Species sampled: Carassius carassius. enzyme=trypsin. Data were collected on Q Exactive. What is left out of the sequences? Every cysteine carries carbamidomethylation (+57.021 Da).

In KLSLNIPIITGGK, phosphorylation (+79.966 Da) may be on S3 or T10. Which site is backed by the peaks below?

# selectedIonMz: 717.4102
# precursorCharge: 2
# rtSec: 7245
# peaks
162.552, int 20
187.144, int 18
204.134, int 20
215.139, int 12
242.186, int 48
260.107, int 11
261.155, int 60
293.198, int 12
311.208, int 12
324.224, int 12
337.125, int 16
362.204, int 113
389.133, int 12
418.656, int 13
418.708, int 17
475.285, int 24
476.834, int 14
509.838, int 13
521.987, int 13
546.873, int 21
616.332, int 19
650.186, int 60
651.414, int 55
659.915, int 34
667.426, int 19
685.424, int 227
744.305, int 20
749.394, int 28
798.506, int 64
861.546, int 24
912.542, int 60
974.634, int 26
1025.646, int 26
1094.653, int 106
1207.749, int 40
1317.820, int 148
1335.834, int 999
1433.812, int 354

Modification site S3, peptide KLS[+79.9663]LNIPIITGGK. Take y4 at 362.204, y7 at 685.424 and y8 at 798.506: this evidence fits S3 and not T10.

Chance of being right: 0.99
Annotated peaks: 1433.812 is precursor | 685.424 is y7 | 362.204 is y4 | 1094.653 is y11-H3PO4 | 798.506 is y8 | 261.155 is y3 | 912.542 is y9 | 651.414 is b6-H3PO4 | 242.186 is b2 | 1207.749 is y12-H3PO4 | 749.394 is b6 | 974.634 is b9-H3PO4 | 861.546 is b8-H3PO4 | 475.285 is y5 | 204.134 is y2 | 311.208 is b3-H3PO4